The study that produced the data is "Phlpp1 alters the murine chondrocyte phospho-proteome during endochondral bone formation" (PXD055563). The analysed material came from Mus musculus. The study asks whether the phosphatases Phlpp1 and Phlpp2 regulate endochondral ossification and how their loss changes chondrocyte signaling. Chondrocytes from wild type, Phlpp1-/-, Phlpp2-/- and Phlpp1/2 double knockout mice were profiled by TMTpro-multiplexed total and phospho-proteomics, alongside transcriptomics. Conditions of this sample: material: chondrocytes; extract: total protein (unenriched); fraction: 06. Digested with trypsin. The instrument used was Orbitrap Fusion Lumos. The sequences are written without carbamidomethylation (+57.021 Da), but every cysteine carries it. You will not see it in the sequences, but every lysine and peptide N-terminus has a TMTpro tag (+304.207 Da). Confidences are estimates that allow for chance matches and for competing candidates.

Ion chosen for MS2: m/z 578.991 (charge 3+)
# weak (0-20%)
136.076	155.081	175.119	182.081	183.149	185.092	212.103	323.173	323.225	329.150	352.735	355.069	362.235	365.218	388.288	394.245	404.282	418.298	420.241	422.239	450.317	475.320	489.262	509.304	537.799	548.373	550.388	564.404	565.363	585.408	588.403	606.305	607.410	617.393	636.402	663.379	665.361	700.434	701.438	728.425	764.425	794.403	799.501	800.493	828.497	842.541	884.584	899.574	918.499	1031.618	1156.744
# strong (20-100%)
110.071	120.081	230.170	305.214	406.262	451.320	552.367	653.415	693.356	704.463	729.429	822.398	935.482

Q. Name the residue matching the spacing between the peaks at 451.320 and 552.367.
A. With a residue mass of 101.048, threonine (T) matches the gap of 101.047.

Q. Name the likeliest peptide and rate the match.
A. DCIELFTTK (99%)

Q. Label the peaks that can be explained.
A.
120.081 → imm F
305.214 → cleaved tag
420.241 → b1
451.320 → y1
552.367 → y2
653.415 → y3
665.361 → a3
693.356 → b3
794.403 → a4
822.398 → b4
935.482 → b5

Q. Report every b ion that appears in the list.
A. b1, b3, b4 and b5.

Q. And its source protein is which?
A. Ubiquitin carboxyl-terminal hydrolase 15 (Usp15, Q8R5H1), residues 790 to 798.